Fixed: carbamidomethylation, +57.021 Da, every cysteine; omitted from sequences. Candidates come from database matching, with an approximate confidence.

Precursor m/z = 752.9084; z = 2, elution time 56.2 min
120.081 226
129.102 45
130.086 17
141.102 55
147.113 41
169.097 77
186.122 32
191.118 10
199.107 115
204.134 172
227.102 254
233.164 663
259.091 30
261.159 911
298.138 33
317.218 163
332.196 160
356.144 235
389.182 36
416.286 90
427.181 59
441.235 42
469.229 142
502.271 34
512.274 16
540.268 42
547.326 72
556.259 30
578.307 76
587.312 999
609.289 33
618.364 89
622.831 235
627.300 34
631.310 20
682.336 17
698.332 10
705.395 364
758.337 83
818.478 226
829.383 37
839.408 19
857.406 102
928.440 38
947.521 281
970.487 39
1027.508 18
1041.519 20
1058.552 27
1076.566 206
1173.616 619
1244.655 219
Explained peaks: 147.113 (y1 +K); 204.134 (y2 +G); 317.218 (y3 +L); 416.286 (y4 +V); 547.326 (y5 +M); 618.364 (y6 +A); 705.395 (y7 +S); 818.478 (y8 +I); 947.521 (y9 +E); 1076.566 (y10 +E); 1173.616 (y11 +P); 587.312 (y11 2+); 1244.655 (y12 +A); 622.831 (y12 2+); 261.159 (b2 +LF); 332.196 (b3 +A); 129.102 (y1-H2O); 130.086 (y1-NH3); 186.122 (y2-H2O); 1058.552 (y10-H2O); 578.307 (y11-H2O 2+); 233.164 (a2); 141.102 (int AP-CO); 169.097 (int AP); 199.107 (int PE-CO); 227.102 (int PE); 259.091 (int EE); 298.138 (int APE); 356.144 (int PEE); 389.182 (int SAMV); 427.181 (int APEE); 469.229 (int PEEI); 556.259 (int PEEIS); 627.300 (int PEEISA); 120.081 (Imm-F)
Call: LFAPEEISAMVLGK
Certainty: almost certain
Chemical formula: C69H113N15O20S
Calculated monoisotopic mass: 1503.8007 Da
Bonds covered: 12 of 13
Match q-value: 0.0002
Observed mass: 1503.802 Da
Stretches of unproven order: L1-F2

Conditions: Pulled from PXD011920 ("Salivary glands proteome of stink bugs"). Conditions of this sample: material: salivary glands (mature females); extract: soluble protein, trypsin digest. Digestion: trypsin. MS/MS acquired on Q Exactive Plus.